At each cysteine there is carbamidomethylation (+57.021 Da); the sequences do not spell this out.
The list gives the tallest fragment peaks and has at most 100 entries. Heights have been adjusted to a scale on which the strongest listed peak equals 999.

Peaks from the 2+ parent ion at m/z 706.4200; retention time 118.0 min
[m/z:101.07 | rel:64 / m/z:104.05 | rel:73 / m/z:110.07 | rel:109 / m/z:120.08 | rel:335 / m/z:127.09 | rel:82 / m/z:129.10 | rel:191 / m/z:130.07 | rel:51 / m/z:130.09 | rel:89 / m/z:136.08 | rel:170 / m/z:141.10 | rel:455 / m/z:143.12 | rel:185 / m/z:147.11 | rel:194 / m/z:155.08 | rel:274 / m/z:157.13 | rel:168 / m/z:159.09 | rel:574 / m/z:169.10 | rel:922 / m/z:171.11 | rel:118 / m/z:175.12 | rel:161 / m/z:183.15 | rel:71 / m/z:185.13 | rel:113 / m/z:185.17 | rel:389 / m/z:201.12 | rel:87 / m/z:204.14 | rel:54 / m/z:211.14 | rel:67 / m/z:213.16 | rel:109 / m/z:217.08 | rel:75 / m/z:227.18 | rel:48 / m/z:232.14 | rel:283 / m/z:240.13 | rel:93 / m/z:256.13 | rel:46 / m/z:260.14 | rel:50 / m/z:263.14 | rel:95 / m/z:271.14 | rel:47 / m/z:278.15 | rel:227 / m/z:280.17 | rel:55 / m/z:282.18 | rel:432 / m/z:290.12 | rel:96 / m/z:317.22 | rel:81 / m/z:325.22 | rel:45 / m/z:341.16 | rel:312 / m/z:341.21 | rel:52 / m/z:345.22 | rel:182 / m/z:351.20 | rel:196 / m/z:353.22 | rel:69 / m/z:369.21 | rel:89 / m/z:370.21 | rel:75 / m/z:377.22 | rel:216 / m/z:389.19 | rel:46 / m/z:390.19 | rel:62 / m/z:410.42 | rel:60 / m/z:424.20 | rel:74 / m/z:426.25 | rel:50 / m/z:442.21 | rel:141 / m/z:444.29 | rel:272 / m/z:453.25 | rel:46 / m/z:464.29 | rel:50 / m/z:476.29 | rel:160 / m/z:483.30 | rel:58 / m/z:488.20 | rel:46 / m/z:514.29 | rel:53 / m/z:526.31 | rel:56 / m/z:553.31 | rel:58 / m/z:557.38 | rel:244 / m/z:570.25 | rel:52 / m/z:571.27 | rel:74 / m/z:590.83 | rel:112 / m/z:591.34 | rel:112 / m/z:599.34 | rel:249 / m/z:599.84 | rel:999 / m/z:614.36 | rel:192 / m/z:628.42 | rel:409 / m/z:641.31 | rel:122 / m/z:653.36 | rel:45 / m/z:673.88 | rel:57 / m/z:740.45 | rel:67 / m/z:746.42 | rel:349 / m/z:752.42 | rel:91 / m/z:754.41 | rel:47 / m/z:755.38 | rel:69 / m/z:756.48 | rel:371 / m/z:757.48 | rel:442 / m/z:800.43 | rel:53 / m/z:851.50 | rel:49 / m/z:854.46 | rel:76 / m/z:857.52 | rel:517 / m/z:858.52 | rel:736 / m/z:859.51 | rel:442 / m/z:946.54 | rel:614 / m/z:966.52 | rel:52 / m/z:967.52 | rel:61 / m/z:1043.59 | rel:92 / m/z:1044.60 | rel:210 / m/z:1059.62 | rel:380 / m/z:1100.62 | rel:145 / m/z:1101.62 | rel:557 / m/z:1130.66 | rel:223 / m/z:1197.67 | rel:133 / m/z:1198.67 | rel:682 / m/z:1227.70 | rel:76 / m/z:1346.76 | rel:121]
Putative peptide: LAPALSLGNVVVMK
Probability correct: 99%
Modified residues: none | Calculated mass: 1410.8269 Da | Explained intensity: 25% | Bonds covered: 10 of 13 | Protein: aldehyde dehydrogenase (NAD(+)) (DPMN_103504, A0A9D4HA63) | Residues: 199-212
Fragment ions: y1 at 147.11, y2 at 278.15, y3 at 377.22, y4 at 476.29, y7 at 746.42, y8 at 859.51, y9 at 946.54, y10 at 1059.62, y11 at 1130.66, y12 at 1227.70, y12(2+) at 614.36, b2 at 185.13, b3 at 282.18, b4 at 353.22, y1-H2O at 129.10, y1-NH3 at 130.09, y2-H2O at 260.14, a2 at 157.13, a4 at 325.22, int. APA at 240.13, int. GNV at 271.14, int. PALS at 369.21, int. GNVV at 370.21, imm. M at 104.05

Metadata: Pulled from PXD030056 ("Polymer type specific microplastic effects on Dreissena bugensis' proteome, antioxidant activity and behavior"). The sample derives from Dreissena rostriformis bugensis. Digested with trypsin. Instrument of acquisition: Q Exactive HF-X.